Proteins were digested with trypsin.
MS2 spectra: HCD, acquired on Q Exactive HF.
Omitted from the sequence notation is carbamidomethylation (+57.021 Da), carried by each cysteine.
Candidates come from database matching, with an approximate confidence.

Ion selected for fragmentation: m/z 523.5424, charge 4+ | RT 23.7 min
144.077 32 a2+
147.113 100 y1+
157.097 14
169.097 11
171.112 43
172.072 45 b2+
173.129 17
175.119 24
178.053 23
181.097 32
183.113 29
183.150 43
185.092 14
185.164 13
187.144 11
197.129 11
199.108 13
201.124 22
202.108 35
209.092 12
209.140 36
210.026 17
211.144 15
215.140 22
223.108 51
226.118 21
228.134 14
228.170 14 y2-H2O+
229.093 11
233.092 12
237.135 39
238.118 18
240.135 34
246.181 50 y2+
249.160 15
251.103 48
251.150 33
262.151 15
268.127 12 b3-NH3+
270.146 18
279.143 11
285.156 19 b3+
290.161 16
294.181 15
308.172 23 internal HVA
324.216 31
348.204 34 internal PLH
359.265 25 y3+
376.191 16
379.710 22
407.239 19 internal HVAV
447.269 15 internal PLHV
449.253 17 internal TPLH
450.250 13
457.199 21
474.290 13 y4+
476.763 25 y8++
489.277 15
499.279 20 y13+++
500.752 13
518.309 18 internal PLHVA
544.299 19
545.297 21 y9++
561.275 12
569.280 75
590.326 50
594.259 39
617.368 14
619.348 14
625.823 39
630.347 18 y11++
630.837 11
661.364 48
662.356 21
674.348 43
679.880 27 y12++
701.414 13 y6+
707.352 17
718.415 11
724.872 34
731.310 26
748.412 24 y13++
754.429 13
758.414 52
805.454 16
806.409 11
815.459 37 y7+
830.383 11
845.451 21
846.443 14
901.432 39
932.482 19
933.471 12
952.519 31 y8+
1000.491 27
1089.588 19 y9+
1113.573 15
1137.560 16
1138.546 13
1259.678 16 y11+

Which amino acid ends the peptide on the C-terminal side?
Lysine [K].

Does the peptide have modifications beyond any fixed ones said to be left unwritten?
No, none to report.

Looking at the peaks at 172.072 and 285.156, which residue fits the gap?
Gap 113.084: leucine or isoleucine (L/I), residue mass 113.084.

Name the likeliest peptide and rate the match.
NGLTPLHVAVHHNNLDIVK
Estimated confidence: 99%

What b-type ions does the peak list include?
b2 and b3.

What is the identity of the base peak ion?
The peak at m/z 147.113 comes from y1+, that is, the last residue (K), charge 1+.

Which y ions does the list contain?
y1, y2, y3, y4, y6, y7, y8, y9, y11, y12 and y13.